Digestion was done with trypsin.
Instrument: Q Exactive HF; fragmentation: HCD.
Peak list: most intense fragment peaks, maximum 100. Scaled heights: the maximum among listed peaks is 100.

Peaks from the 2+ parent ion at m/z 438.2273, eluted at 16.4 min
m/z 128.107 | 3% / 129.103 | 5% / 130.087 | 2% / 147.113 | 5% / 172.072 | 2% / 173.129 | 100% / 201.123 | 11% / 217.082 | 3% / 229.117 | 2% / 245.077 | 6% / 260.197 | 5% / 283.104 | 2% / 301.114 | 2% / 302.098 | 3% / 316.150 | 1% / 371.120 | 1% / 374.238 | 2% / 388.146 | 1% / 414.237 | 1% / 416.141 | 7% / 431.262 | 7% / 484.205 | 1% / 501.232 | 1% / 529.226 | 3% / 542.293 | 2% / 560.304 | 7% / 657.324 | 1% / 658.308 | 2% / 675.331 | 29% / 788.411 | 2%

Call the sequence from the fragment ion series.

In neutral form, the 2+ precursor at m/z 438.2273 has a mass of 874.440 Da.

Take water plus a proton (19.018) as the start and read the y series from the C-terminus:
y1 147.113: +128.095 = K
y2 260.197: +113.084 = L/I
y3 374.238: +114.041 = N
y4 431.262: +57.024 = G
y5 560.304: +129.042 = E
y6 675.331: +115.027 = D
y7 788.411: +113.080 = L/I
Going from the last y ion to the whole peptide (MH+): 87.04 = S

b-ion ladder, read starting at the N-terminus, from a single proton (1.007):
b2 201.123: +200.116 = a gap consistent with L/I + S, or T + V
b3 316.150: +115.027 = D

Answer: the peptide is SLDEGNLK, with calculated mass 874.440 Da. Caveat: nothing in these steps tells L from I.

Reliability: 99%
Peak annotations:
mz,ion
147.113,y(1)
260.197,y(2)
374.238,y(3)
431.262,y(4)
560.304,y(5)
675.331,y(6)
788.411,y(7)
201.123,b(2)
316.150,b(3)
129.103,y(1)-H2O
130.087,y(1)-NH3
414.237,y(4)-NH3
542.293,y(5)-H2O
657.324,y(6)-H2O
658.308,y(6)-NH3
484.205,b(5)-H2O
173.129,a(2)
172.072,int GN
217.082,int DE-CO
229.117,int LD
245.077,int DE
283.104,int EGN-H2O
301.114,int EGN
302.098,int DEG
416.141,int DEGN